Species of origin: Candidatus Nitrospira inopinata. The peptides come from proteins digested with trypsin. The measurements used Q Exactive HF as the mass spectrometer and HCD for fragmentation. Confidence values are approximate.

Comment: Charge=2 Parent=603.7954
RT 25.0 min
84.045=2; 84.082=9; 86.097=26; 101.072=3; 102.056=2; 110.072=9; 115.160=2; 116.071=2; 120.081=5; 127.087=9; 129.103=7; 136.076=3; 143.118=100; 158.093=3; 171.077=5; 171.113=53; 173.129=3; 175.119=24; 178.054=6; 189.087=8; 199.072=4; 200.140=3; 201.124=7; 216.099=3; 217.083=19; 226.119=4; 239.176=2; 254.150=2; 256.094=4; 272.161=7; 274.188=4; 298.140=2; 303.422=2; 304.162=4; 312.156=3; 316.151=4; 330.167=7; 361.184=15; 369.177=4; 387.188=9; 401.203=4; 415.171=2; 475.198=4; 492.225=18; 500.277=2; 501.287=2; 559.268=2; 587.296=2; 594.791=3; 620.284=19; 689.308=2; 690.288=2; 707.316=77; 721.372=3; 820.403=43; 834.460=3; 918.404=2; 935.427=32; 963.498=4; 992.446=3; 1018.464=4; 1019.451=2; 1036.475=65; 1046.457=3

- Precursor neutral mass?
  1205.576 Da, which is the difference m/z − 1.00728 multiplied by 2.

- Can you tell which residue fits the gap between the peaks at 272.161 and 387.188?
  Spacing 115.027 -> aspartate (D), residue mass 115.027.

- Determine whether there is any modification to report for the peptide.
  Nope.

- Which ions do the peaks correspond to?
  a2 at 143.118, y6 at 707.316, y9 at 1036.475, b2 at 171.113, y7 at 820.403, y8 at 935.427, imm. L/I at 86.097, y1 at 175.119, y5 at 620.284, internal-TD at 217.083, y4 at 492.225, y3 at 361.184, b4 at 387.188, internal-TD-CO at 189.087, internal-VT at 201.124, b3 at 272.161, internal-TDL at 330.167, b4-H2O at 369.177, y9-H2O at 1018.464, internal-TD-H2O at 199.072, internal-VTD at 316.151, y2 at 304.162, y4-NH3 at 475.198, internal-TDL-H2O at 312.156, y1-NH3 at 158.093, internal-VT-CO at 173.129, internal-SQ at 216.099, prec-H2O++ at 594.791, imm. Q at 101.072, y8-NH3 at 918.404, y6-NH3 at 690.288, internal-VTD-H2O at 298.140, y9-NH3 at 1019.451, imm. E-H2O at 84.045, b3-H2O at 254.150, y6-H2O at 689.308, y10-H2O++ at 559.268, imm. E at 102.056, b5 at 500.277

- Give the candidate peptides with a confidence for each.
  1) AVTDLSQMGER | secure

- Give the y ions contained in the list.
  y1, y2, y3, y4, y5, y6, y7, y8 and y9.

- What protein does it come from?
  Ribonuclease PH (rph, A0A0S4KVY6), residues 107 to 117.